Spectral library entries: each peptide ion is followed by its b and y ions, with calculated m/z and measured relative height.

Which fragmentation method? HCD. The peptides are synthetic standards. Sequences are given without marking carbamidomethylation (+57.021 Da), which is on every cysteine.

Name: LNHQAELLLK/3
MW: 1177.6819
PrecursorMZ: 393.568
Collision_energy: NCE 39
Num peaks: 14
147.113 100 y1
228.134 2 b2
247.130 2 b4^2+
260.197 71 y2
365.193 33 b3
373.281 22 y3
476.285 1 y8^2+
486.365 11 y4
493.252 16 b4
564.289 11 b5
615.408 3 y5
693.331 25 b6
806.416 5 b7
814.503 2 y7

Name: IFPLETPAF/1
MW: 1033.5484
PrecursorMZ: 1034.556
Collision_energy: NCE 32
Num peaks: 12
166.086 3 y1
237.123 13 y2
261.160 36 b2
334.176 100 y3
358.213 29 b3
435.224 45 y4
471.297 4 b4
564.266 2 y5
600.339 9 b5
701.387 7 b6
774.403 30 y7
921.472 2 y8

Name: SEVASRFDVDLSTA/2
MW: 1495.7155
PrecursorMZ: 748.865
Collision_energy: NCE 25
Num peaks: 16
191.103 80 y2
217.082 42 b2
278.135 39 y3
316.150 21 b3
553.759 61 b10^2+
610.301 21 b11^2+
630.321 10 b6
653.817 23 b12^2+
720.341 13 y7
892.416 16 b8
991.484 54 b9
1106.511 94 b10
1110.543 10 y10
1181.580 12 y11
1219.595 100 b11
1306.627 51 b12

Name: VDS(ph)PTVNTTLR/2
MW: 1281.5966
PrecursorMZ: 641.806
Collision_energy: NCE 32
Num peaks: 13
175.119 15 y1
215.103 12 b2
288.203 5 y2
382.101 16 b3
389.251 10 y3
451.259 27 y8^2+
490.298 21 y4
604.341 100 y5
703.410 54 y6
804.457 35 y7
901.510 66 y8
1068.509 4 y9
1183.535 4 y10

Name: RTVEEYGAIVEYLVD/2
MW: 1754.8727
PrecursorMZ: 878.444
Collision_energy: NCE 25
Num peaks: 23
233.113 16 y2
346.197 6 y3
453.719 4 b8^2+
486.267 2 b4
509.261 4 y4
510.261 21 b9^2+
559.796 37 b10^2+
615.310 7 b5
624.317 100 b11^2+
638.303 3 y5
705.849 73 b12^2+
737.372 2 y6
762.391 24 b13^2+
778.373 4 b6
811.925 4 b14^2+
835.394 2 b7
850.456 1 y7
906.432 12 b8
1019.516 27 b9
1118.584 19 b10
1247.627 40 b11
1410.690 21 b12
1523.774 11 b13

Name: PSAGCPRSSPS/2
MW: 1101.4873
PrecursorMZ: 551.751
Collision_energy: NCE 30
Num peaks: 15
185.092 44 b2
203.103 35 y2
256.129 12 b3
313.151 8 b4
450.703 12 b9^2+
459.709 3 y9^2+
473.181 13 b5
499.230 8 b10^2+
503.225 5 y10^2+
630.321 50 y6
790.351 13 y7
847.373 55 y8
900.399 21 b9
918.410 87 y9
1005.442 100 y10

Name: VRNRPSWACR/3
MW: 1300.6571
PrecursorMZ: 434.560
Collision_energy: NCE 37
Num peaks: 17
175.119 100 y1
256.177 17 b2
263.664 29 b4^2+
312.190 10 b5^2+
335.150 26 y2
355.706 7 b6^2+
370.220 12 b3
388.679 11 y6^2+
406.187 97 y3
448.746 20 b7^2+
466.730 10 y7^2+
484.265 25 b8^2+
523.751 54 y8^2+
564.280 11 b9^2+
592.266 65 y4
679.298 46 y5
776.351 68 y6

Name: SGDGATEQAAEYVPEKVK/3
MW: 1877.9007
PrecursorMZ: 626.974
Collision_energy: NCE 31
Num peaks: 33
145.061 24 b2
147.113 5 y1
260.088 13 b3
300.689 13 y5^2+
317.109 5 b4
350.224 1 y6^2+
374.276 7 y3
388.146 7 b5
431.755 2 y7^2+
489.194 2 b6
496.277 2 y8^2+
503.319 4 y4
531.795 3 y9^2+
567.314 2 y10^2+
600.372 100 y5
618.237 3 b7
631.343 6 y11^2+
695.864 6 y12^2+
699.440 19 y6
746.388 19 y13^2+
781.907 6 y14^2+
810.417 14 y15^2+
817.332 7 b9
862.503 27 y7
867.931 11 y16^2+
888.369 5 b10
896.442 7 y17^2+
991.546 25 y8
1017.412 10 b11
1062.583 24 y9
1133.620 15 y10
1180.475 2 b12
1261.679 4 y11

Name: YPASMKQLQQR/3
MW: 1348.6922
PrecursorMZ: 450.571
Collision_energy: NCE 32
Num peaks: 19
175.119 16 y1
261.123 9 b2
303.178 17 y2
332.160 2 b3
336.693 1 y5^2+
400.741 24 y6^2+
431.236 36 y3
466.261 15 y7^2+
509.777 63 y8^2+
524.268 1 b9^2+
544.320 64 y4
545.295 100 y9^2+
593.822 61 y10^2+
672.379 70 y5
678.328 2 b6
800.474 29 y6
931.514 8 y7
1018.546 11 y8
1089.583 5 y9

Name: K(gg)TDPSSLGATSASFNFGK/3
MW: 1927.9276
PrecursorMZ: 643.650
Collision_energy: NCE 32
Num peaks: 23
147.113 24 y1
204.134 27 y2
230.114 13 b3^2+
344.193 8 b2
351.203 44 y3
422.214 7 b7^2+
450.725 34 b8^2+
459.220 31 b3
465.246 38 y4
486.243 10 b9^2+
556.273 13 b4
612.314 33 y5
643.305 26 b5
699.346 100 y6
730.337 88 b6
770.383 83 y7
843.421 36 b7
857.415 99 y8
900.442 53 b8
958.463 65 y9
971.479 27 b9
1029.500 12 y10
1086.521 35 y11

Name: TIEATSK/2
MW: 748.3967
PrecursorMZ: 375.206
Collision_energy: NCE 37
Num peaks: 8
147.113 57 y1
215.139 22 b2
234.145 100 y2
335.193 54 y3
344.182 2 b3
406.230 28 y4
535.272 40 y5
648.356 4 y6